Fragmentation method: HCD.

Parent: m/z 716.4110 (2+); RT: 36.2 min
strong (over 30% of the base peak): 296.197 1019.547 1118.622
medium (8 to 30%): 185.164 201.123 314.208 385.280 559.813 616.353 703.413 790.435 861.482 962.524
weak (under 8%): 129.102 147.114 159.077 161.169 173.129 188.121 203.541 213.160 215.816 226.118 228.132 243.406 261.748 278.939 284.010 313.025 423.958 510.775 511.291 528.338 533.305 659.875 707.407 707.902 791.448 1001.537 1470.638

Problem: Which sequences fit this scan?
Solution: LSLVGTASGLGSNKK
How sure: 0.99

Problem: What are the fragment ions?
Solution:
y1-H2O 129.102
y1 147.114
int GT 159.077
a2 173.129
int LV-CO 185.164
b2 201.123
int LV 213.160
b3-H2O 296.197
b3 314.208
y5 533.305
y12 2+ 559.813
y13 2+ 616.353
y14 2+ 659.875
y7 703.413
prec-H2O 2+ 707.407
prec-NH3 2+ 707.902
y8 790.435
y9 861.482
y10 962.524
y11-H2O 1001.537
y11 1019.547
y12 1118.622